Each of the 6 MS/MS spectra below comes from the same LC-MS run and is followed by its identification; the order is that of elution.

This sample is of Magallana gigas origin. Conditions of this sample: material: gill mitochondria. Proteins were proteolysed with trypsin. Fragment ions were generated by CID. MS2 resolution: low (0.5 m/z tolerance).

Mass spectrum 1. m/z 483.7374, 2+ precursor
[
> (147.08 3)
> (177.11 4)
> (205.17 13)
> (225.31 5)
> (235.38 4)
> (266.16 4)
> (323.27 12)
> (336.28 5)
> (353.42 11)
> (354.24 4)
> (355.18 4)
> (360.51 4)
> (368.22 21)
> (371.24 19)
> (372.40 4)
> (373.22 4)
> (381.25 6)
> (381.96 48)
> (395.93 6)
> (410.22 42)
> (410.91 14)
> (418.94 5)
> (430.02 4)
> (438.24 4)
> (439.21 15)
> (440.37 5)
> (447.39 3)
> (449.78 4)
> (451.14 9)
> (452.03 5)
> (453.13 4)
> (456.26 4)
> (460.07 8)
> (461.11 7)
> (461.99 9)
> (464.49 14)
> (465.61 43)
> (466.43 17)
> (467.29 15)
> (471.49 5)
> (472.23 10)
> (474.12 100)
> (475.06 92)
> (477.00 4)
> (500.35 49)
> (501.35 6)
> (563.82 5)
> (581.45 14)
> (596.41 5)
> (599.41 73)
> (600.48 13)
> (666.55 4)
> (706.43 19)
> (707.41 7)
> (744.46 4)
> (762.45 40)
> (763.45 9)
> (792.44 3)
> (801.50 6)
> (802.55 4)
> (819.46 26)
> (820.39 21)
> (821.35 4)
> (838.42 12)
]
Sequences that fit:
#1 FGYVESHK (confidence 0.99)
Modified residues: none
Chemical formula: C45H63N11O13
Identified fragments: 147.08 (y1 +K), 371.24 (y3 +SH), 500.35 (y4 +E), 599.41 (y5 +V), 762.45 (y6 +Y), 381.96 (y6^2+), 819.46 (y7 +G), 410.22 (y7^2+), 205.17 (b2 +FG), 368.22 (b3 +Y), 467.29 (b4 +V), 596.41 (b5 +E), 266.16 (y2-18), 581.45 (y5-18), 744.46 (y6-18), 801.50 (y7-18), 177.11 (a2), 792.44 (a7), 372.40 (y3 iso1), 501.35 (y4 iso1), 600.48 (y5 iso1), 763.45 (y6 iso1)

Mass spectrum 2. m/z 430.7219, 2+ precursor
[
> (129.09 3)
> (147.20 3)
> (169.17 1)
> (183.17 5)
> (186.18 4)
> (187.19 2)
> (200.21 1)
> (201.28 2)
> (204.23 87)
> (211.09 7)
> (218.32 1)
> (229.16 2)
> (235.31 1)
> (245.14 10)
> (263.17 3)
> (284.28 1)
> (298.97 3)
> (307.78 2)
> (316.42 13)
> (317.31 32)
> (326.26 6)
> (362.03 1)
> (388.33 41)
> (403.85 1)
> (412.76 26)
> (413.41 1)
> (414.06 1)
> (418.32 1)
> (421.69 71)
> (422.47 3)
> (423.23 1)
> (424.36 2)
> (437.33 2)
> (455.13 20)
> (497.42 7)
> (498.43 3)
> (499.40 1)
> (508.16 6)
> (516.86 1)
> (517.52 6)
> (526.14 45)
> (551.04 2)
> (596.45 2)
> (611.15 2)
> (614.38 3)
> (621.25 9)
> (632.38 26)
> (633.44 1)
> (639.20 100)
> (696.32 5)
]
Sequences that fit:
#1 EVDEALGK (confidence 0.99)
Modified residues: none
Chemical formula: C36H61N9O15
Identified fragments: 147.20 (y1 +K), 204.23 (y2 +G), 317.31 (y3 +L), 388.33 (y4 +A), 632.38 (y6 +DE), 129.09 (y1-18), 186.18 (y2-18), 614.38 (y6-18), 211.09 (b2-18), 326.26 (b3-18), 455.13 (b4-18), 696.32 (b7-18), 316.42 (a3 or y6^2+), 421.69 (parent-18^2+), 633.44 (y6 iso1)

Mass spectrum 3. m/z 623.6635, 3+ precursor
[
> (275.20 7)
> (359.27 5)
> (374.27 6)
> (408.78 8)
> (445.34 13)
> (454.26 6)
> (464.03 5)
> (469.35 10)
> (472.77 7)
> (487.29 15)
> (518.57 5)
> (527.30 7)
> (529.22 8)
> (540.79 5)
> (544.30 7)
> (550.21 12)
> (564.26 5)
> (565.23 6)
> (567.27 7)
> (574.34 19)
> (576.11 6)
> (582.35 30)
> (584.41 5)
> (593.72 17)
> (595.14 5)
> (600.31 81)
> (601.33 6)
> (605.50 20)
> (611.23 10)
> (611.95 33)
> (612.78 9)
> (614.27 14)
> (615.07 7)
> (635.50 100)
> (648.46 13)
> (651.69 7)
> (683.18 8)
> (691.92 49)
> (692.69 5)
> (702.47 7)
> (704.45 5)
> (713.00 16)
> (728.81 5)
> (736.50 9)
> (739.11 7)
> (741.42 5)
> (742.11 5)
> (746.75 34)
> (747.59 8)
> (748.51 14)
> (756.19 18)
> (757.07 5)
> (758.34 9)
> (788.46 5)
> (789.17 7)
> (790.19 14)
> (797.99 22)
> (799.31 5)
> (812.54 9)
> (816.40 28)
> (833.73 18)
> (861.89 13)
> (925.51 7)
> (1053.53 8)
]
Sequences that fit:
#1 TGSIQLPDLQNQEAVQK (confidence 0.99)
Modified residues: none
Chemical formula: C79H133N23O29
Identified fragments: 275.20 (y2 +QK), 374.27 (y3 +V), 445.34 (y4 +A), 574.34 (y5 +E), 702.47 (y6 +Q), 816.40 (y7 +N), 408.78 (y7^2+), 472.77 (y8^2+ +Q), 529.22 (y9^2+ +L), 635.50 (y11^2+ +PD), 691.92 (y12^2+ +L), 756.19 (y13^2+ +Q), 359.27 (b4), 487.29 (b5 +Q), 600.31 (b6 +L), 925.51 (b9 +PDL), 1053.53 (b10 +Q), 527.30 (b10^2+), 584.41 (b11^2+ +N), 648.46 (b12^2+ +Q), 713.00 (b13^2+ +E), 748.51 (b14^2+ +A), 797.99 (b15^2+ +V), 861.89 (b16^2+ +Q), 469.35 (b5-18), 582.35 (b6-18), 454.26 (b9-18^2+), 812.54 (y14^2+ or b8), 601.33 (b6 iso1)

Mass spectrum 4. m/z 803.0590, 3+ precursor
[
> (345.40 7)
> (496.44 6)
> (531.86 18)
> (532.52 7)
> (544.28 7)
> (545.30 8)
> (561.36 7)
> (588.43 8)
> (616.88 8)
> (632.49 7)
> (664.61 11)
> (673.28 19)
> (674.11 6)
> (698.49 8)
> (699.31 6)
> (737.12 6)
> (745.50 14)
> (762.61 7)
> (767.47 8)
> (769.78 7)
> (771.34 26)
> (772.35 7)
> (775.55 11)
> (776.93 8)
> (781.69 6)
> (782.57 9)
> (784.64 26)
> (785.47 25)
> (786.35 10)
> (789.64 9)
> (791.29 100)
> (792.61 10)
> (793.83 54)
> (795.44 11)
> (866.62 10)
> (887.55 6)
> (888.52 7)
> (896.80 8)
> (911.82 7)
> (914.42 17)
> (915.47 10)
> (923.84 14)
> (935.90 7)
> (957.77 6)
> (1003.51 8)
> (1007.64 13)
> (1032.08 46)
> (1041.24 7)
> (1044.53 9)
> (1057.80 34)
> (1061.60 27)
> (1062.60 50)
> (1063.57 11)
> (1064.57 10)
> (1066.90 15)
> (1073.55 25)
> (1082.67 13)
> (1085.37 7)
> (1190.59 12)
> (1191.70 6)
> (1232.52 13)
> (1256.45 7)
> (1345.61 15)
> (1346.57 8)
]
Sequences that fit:
#1 FQPQNWGTGSELPVAYADTTPK (confidence 0.90)
Modified residues: none
Chemical formula: C109H159N27O35
Protein match: Uncharacterized protein (CGI_10002394, K1R6I4)
Identified fragments: 561.36 (y5), 632.49 (y6 +A), 795.44 (y7 +Y), 866.62 (y8 +A), 1062.60 (y10 +PV), 531.86 (y10^2+), 588.43 (y11^2+ +L), 775.55 (y15^2+), 1066.90 (y20^2+), 1232.52 (b11), 616.88 (b11^2+), 1345.61 (b12 +L), 673.28 (b12^2+), 771.34 (b14^2+ +PV), 923.84 (b17^2+ +AYA), 1032.08 (b19^2+ +DT), 1082.67 (b20^2+ +T), 544.28 (y5-17), 1044.53 (y10-18), 1057.80 (y20-18^2+), 664.61 (b12-18^2+), 762.61 (b14-18^2+), 1073.55 (b20-18^2+), 1063.57 (y10 iso1), 1346.57 (b12 iso1)

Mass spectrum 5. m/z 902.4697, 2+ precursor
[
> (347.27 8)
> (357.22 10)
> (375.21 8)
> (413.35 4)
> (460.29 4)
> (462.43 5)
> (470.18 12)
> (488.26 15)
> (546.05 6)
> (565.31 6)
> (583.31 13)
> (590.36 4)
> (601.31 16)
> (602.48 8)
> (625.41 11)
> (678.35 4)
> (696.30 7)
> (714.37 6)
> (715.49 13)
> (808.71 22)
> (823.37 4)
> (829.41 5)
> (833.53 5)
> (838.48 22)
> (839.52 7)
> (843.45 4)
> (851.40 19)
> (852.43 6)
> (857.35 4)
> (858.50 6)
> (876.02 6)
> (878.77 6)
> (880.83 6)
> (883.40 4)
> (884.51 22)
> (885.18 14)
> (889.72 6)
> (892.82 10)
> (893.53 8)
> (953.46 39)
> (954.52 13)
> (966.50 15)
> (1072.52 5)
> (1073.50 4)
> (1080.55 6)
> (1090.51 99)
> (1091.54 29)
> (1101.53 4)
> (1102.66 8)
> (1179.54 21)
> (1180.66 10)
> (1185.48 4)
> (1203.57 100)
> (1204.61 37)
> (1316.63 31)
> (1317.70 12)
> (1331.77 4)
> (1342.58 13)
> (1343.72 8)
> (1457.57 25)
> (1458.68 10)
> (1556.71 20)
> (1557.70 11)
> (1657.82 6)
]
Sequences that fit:
#1 STWLIIHDNVYDVTK (confidence 0.99)
Modified residues: none
Chemical formula: C83H126N20O25
Identified fragments: 625.41 (y5), 838.48 (y7 +NV), 953.46 (y8 +D), 1090.51 (y9 +H), 1203.57 (y10 +I), 1316.63 (y11 +I), 715.49 (y12^2+ +L), 808.71 (y13^2+ +W), 375.21 (b3 +STW), 488.26 (b4 +L), 601.31 (b5 +I), 714.37 (b6 +I), 851.40 (b7 +H), 966.50 (b8 +D), 1080.55 (b9 +N), 1179.54 (b10 +V), 590.36 (b10^2+), 1342.58 (b11 +Y), 1457.57 (b12 +D), 1556.71 (b13 +V), 1657.82 (b14 +T), 829.41 (b14^2+), 1072.52 (y9-18), 1185.48 (y10-18), 357.22 (b3-18), 470.18 (b4-18), 583.31 (b5-18), 696.30 (b6-18), 833.53 (b7-18), 460.29 (a4), 823.37 (a7), 893.53 (parent-18^2+), 839.52 (y7 iso1), 852.43 (b7 iso1), 954.52 (y8 iso1), 1091.54 (y9 iso1), 1180.66 (b10 iso1), 1204.61 (y10 iso1), 1317.70 (y11 iso1), 1343.72 (b11 iso1), 1458.68 (b12 iso1), 1557.70 (b13 iso1)

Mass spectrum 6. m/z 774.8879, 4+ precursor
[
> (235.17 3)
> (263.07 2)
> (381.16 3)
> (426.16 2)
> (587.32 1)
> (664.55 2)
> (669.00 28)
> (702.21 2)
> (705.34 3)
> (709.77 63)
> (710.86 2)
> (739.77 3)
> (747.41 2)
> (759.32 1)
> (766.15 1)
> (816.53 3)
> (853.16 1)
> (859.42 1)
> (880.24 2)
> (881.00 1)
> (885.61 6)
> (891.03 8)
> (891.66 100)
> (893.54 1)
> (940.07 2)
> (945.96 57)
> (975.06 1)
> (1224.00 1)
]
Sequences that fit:
#1 YVYPQTESQEIGWITKPLIDSDRSDR (confidence 0.90)
Modified residues: none
Chemical formula: C137H210N36O46
Protein match: Protein FAM183A (CGI_10001933, K1PUK5)
Identified fragments: 739.77 (y19^3+), 891.03 (y23^3+), 945.96 (y24^3+ +Y), 263.07 (b2 +YV), 426.16 (b3 +Y), 235.17 (a2)